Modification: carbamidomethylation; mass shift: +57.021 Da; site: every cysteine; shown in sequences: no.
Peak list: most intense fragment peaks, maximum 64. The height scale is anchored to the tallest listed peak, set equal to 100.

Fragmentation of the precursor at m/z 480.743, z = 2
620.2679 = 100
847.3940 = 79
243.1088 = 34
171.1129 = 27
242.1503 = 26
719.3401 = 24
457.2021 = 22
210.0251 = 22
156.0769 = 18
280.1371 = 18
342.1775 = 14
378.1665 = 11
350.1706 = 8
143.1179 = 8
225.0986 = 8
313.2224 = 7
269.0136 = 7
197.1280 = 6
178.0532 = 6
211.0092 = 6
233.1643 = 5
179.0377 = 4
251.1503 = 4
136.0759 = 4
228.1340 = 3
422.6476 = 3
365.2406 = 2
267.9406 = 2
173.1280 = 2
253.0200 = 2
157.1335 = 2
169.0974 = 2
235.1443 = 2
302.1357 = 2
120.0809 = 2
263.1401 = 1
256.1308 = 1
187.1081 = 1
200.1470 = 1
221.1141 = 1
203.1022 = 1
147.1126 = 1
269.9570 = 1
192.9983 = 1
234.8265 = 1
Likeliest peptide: LGAVYDVSH - very high
Calculated mass: 959.4712 Da | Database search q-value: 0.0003 | Taxon: Homo sapiens | Neutral mass: 959.471 Da | Peptide ends: one end was not made by the enzyme | Order taken from the database: none
What each peak is: 156.0769 is y1+, 243.1088 is y2+, 342.1775 is y3+, 457.2021 is y4+, 620.2679 is y5+, 719.3401 is y6+, 847.3940 is y8+, 171.1129 is b2+, 242.1503 is b3+, 225.0986 is y2-H2O+, 143.1179 is a2+, 169.0974 is int. VS-H2O, 187.1081 is int. VS, 228.1340 is int. GAV, 235.1443 is int. VY-CO, 263.1401 is int. VY, 302.1357 is int. DVS, 378.1665 is int. VYD, 136.0759 is imm Y

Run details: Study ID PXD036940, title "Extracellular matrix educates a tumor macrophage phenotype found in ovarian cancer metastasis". The sample derives from Homo sapiens. The study asks whether the tumor extracellular matrix directly educates tumor-associated macrophage phenotypes in ovarian cancer omental metastasis. Patient metastatic tissues were decellularized, and their ECM composition was profiled by ECM-focused proteomics; these profiles were grouped into ECM composition groups and related to disease score and immune cell counts. Monocytes were then cultured on the decellularized tissues. The sample: clinical group: ovarian cancer metastasis; extract: ECM enrichment, urea solubilization, trypsin digest. The protease here was trypsin. Acquired on Q Exactive.